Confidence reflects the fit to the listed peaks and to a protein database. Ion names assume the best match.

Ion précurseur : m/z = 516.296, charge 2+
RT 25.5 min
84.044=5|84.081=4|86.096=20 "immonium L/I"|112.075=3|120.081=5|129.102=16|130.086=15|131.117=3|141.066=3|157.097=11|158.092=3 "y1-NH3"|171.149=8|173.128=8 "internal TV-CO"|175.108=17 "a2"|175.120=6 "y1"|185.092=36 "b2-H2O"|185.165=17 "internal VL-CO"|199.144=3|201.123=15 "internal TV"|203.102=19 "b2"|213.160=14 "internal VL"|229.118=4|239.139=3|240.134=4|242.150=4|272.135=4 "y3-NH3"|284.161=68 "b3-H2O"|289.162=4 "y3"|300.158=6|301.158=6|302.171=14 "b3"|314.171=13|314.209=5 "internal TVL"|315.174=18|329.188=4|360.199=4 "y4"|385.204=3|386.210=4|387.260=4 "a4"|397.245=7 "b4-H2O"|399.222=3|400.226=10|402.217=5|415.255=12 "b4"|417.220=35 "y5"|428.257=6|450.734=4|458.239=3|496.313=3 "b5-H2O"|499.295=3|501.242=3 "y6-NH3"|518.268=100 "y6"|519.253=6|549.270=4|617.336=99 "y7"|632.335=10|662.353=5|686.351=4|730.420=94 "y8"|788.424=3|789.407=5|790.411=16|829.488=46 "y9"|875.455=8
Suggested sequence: TTVLVTGAGGR
Confidence: almost certain
PTMs: none | Formula: C43H78N14O15 | Calculated monoisotopic mass: 1030.5771 Da | Intensity explained: 73% | Backbone bonds with an ion: 8 of 10 | Observed mass: 1030.577 Da | Order not shown by the fragments: none
Apparently also in the isolation window: GVSGVIDQTR (2+, m/z 516.28): 157.097 (b2); 519.253 (y4); 632.335 (y5); 788.424 (y7); 875.455 (y8)

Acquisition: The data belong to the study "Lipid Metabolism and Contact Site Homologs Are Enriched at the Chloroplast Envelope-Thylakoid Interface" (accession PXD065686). Derived from Lathyrus oleraceus. Conditions of this sample: material: chloroplast membrane fraction; extract: sucrose gradient membrane fraction, in-gel tryptic digest. The peptides come from proteins digested with trypsin. Acquisition instrument: Orbitrap Eclipse.